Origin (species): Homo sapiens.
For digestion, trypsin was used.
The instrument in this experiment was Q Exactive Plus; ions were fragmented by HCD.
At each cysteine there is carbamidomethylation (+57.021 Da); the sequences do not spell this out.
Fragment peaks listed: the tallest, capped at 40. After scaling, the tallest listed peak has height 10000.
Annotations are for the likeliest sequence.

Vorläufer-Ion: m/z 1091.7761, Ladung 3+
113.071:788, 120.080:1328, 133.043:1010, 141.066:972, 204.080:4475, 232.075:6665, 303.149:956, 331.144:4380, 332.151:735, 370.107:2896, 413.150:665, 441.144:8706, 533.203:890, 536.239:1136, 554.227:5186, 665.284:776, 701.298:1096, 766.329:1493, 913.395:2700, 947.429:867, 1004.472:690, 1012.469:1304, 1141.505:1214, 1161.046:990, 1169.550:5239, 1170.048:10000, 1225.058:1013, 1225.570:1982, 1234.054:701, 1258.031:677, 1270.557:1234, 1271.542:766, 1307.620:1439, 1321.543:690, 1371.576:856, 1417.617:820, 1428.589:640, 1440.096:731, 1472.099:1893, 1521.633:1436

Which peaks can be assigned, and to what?
- immonium F, 120.080
- a1, 133.043
- a2, 204.080
- b2, 232.075
- a3, 303.149
- b3, 331.144
- b5, 533.203
- y4, 536.239
- y5, 665.284
- y6, 766.329
- y7, 913.395
- y8, 1012.469
- y9, 1141.505
- y10, 1270.557
- y20 2+, 1321.543
- y11, 1417.617
- y22 2+, 1428.589
- y23-CH4SO 2+, 1440.096
- y23 2+, 1472.099
- y24 2+, 1521.633

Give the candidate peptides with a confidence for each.
CAVSDVEM[Oxidation]QEHYDEFFEEVFTEMEEK
Confidence: confident, 99%
Alternative assignments: none in contention